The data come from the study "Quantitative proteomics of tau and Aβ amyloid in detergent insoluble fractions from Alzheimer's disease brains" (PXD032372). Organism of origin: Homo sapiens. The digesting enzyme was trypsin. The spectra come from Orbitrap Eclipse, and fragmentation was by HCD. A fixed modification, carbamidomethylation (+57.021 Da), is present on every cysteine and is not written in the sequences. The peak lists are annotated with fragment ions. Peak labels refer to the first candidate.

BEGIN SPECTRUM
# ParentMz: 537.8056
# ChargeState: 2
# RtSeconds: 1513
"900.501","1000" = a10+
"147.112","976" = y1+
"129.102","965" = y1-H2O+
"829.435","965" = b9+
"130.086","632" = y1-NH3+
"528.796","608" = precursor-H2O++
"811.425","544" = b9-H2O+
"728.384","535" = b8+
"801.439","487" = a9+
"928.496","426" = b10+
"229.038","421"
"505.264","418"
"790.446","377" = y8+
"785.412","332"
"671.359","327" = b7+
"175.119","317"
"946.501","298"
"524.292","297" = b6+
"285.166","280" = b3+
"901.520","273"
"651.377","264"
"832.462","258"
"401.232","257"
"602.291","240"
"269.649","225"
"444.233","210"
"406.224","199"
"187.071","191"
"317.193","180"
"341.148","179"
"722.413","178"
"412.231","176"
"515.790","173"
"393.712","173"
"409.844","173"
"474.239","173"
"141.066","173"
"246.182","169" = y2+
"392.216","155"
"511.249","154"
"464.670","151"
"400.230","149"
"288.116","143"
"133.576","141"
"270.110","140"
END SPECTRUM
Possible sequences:
* AGRPAAFGTVK - 99%
Formula: C48H79N15O13; Share of listed intensity explained: 57%; Cleavages seen: 6 of 10; Taxon: Homo sapiens; Observed mass: 1073.597 Da